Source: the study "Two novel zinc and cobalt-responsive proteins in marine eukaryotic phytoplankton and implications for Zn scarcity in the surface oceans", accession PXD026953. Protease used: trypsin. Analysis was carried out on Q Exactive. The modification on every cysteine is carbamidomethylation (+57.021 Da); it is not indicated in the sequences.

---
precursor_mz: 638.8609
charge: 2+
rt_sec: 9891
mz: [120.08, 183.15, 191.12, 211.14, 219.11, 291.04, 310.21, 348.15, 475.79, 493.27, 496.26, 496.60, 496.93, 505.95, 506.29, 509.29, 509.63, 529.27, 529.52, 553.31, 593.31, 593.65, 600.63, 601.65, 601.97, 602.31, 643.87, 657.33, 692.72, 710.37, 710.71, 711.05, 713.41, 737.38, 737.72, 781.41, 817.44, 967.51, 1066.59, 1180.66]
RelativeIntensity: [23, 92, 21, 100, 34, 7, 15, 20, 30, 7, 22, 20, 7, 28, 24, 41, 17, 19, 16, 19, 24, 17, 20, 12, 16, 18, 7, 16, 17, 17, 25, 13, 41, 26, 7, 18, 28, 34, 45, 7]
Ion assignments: 781.41 is y7 | 967.51 is y9 +SV | 1066.59 is y10 +V | 211.14 is b2 +PL | 310.21 is b3 +V | 183.15 is a2 | 120.08 is Imm-F
Shortlist:
#1 PLVSVFSLTGEK (0.45)
Observed mass: 1275.707 Da